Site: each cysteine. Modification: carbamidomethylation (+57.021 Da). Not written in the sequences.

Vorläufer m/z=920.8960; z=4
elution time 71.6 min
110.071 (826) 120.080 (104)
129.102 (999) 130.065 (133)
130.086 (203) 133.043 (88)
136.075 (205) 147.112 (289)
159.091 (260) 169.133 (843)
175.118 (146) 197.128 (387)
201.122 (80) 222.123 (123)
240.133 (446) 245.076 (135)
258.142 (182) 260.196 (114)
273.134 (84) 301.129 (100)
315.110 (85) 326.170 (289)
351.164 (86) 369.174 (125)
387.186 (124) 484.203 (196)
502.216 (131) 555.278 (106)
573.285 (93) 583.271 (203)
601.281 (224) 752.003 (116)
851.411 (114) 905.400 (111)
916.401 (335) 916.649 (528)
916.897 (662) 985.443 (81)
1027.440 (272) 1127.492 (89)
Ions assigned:
147.11: y1 +K
260.20: y2 +L
985.44: y7
1127.49: y17(2+)
752.00: y17(3+)
1027.44: y25(3+)
258.14: b2 +EK
387.19: b3 +E
502.22: b4 +D
601.28: b5 +V
129.10: y1-H2O
130.09: y1-NH3
240.13: b2-H2O
369.17: b3-H2O
484.20: b4-H2O
583.27: b5-H2O
573.29: a5
916.40: precursor-H2O(4+)
916.65: precursor-NH3(4+)
169.13: int. VP-CO
197.13: int. VP
245.08: int. ED
273.13: int. HY-CO
301.13: int. HY
315.11: int. PGC
326.17: int. PVE
110.07: imm H
120.08: imm F
133.04: imm C(cam)
136.08: imm Y
159.09: imm W
916.90: precursor-NH3(4+) M+1
Best match: EKEDVPVEMSN[Ammonia-loss]GEPGCHYFEQLHYNDM[Oxidation]WLK
Assignment confidence: 35%
Observed mass: 3679.555 Da

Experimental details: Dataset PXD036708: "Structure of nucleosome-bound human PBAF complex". Species sampled: Homo sapiens. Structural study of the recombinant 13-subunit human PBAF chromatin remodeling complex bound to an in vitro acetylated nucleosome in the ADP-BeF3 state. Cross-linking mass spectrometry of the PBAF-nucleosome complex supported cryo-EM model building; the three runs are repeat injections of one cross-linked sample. Digestion was done with trypsin. The instrument in this experiment was Q Exactive; ions were fragmented by HCD.